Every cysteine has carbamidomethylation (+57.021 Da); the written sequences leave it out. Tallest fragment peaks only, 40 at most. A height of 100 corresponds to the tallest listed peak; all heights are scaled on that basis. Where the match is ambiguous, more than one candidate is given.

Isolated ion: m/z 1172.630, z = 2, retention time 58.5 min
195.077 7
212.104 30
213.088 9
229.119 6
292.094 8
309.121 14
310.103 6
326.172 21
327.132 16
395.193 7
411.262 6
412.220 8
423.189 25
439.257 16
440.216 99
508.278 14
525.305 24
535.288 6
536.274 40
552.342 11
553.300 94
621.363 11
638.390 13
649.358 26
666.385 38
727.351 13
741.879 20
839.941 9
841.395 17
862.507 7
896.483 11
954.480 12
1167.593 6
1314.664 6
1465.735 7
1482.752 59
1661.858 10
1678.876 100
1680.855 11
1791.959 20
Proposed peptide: NPDLILPVPAFNVINGGSHAGNK
How sure: 99%
Cleavages seen: 11 of 22
From protein: Beta-enolase (ENO3, P13929)
Residues the ladder does not order: N1-P2, P7-V8, P9-A10, N12-V13, G16-K23
Labelled peaks:
195.077 7 b_2-17
212.104 30 b_2
213.088 9 internal PD
229.119 6 internal DL
292.094 8 n/a
309.121 14 b_3-18
310.103 6 b_3-17
326.172 21 internal PDL
327.132 16 b_3
395.193 7 n/a
411.262 6 n/a
412.220 8 a_4
423.189 25 b_4-17
439.257 16 internal PDLI
440.216 99 b_4
508.278 14 n/a
525.305 24 a_5
535.288 6 b_5-18
536.274 40 b_5-17
552.342 11 internal PDLIL
553.300 94 b_5
621.363 11 n/a
638.390 13 a_6
649.358 26 b_6-17
666.385 38 b_6
727.351 13 y_8
741.879 20 y_15(2+)
839.941 9 y_17(2+)
841.395 17 y_9
862.507 7 b_8
896.483 11 y_18(2+)
954.480 12 y_10
1167.593 6 y_12
1314.664 6 y_13
1465.735 7 y_15-17
1482.752 59 y_15
1661.858 10 y_17-17
1678.876 100 y_17
1680.855 11 n/a
1791.959 20 y_18

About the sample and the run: The sample was obtained from Homo sapiens. MS2 fragmentation method: HCD.